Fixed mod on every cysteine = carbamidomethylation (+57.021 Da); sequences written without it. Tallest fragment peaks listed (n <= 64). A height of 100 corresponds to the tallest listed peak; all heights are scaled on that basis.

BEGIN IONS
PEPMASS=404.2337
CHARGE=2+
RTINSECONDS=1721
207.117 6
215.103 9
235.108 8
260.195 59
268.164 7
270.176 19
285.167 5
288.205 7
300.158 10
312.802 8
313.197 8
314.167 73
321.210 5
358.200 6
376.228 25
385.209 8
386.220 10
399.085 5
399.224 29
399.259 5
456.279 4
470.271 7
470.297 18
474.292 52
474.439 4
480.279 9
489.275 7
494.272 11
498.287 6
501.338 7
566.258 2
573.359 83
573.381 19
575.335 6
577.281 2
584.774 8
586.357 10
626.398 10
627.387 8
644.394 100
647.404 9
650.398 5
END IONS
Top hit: YAVVDLK
Match confidence: 98%
PTMs: none; Theoretical neutral mass: 806.4538 Da; Intensity explained: 50%; Backbone bonds with an ion: 4 of 6; Protein match: Two-component response regulator protein (CCNA_01845, A0A0H3C8Y0); Protein positions: 51-57; Protein's organism: Caulobacter vibrioides
Explained peaks: a2+ at 207.117, int VD at 215.103, b2+ at 235.108, y2+ at 260.195, y3-NH3+ at 358.200, int AVVD at 385.209, y4-H2O+ at 456.279, y4+ at 474.292, y5+ at 573.359, y6-H2O+ at 626.398, y6+ at 644.394

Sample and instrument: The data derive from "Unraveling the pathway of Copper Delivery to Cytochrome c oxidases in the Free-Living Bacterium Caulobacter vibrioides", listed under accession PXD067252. Material from Caulobacter vibrioides NA1000 was analysed. Sample details: strain: NA1000; material: whole cells. Cleavage enzyme: trypsin. Instrument | timsTOF Pro.